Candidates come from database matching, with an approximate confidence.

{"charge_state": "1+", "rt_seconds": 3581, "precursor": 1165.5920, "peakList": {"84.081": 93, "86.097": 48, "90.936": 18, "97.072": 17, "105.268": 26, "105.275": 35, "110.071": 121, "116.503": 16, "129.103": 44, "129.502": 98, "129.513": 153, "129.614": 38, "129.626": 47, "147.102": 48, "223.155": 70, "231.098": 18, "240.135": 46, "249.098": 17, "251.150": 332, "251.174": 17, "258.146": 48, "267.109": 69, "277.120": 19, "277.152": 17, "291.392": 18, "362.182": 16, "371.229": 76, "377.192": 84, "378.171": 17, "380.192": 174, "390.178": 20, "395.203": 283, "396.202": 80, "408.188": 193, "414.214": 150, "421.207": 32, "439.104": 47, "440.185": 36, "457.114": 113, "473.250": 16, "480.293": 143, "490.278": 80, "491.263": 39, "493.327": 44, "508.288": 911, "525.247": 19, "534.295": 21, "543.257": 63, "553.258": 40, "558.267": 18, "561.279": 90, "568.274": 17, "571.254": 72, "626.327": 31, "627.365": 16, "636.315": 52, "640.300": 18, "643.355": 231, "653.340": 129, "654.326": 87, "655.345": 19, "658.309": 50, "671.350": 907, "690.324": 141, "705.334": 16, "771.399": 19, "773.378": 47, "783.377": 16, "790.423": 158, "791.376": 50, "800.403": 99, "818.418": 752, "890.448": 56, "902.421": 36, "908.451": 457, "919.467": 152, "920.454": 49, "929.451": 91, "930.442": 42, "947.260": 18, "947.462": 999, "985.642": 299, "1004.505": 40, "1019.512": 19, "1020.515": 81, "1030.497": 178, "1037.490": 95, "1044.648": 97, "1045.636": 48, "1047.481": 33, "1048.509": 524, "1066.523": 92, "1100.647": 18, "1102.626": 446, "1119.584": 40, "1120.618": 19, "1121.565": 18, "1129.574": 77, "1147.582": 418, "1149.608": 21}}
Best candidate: KEHLYFETV
P(correct): 0.99
Lower-ranked matches: none
Mods: none | Formula: C55H80N12O16 | Monoisotopic mass: 1164.5815 Da | Precursor mass error: +2.7 ppm | Explained intensity: 72% | Observed mass: 1164.585 Da | Order not shown by the fragments: none
Annotation: y5 658.31 | y6 771.40 | y7 908.45 | y8 1037.49 | b2 258.15 | b3 395.20 | b4 508.29 | b5 671.35 | b6 818.42 | b7 947.46 | b8 1048.51 | y5-H2O 640.30 | y7-H2O 890.45 | b4-H2O 490.28 | b4-NH3 491.26 | b5-H2O 653.34 | b5-NH3 654.33 | b6-H2O 800.40 | b7-H2O 929.45 | b7-NH3 930.44 | b8-H2O 1030.50 | a4 480.29 | a5 643.36 | a6 790.42 | a7 919.47 | a8 1020.52 | p-H2O 1147.58 | int. HL-CO 223.16 | int. ET 231.10 | int. EH-H2O 249.10 | int. HL 251.15 | int. EH 267.11 | int. FE 277.12 | int. LY 277.15 | int. EHL-H2O 362.18 | int. EHL 380.19 | int. HLY 414.21 | int. EHLY 543.26 | int. HLYF 561.28 | immonium K-NH3 84.08 | immonium L/I 86.10 | immonium H 110.07

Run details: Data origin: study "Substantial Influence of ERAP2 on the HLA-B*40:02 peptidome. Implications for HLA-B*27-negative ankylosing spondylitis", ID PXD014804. The sample originates from Homo sapiens. Recorded for this sample: strain: HMy2.C1R transfected with HLA-B*40:02; material: B lymphoblastoid cells; extract: HLA class I-bound peptides (W6/32 immunoaffinity, acid elution). Measurement was carried out with no protease digestion. Setup: Q Exactive, HCD.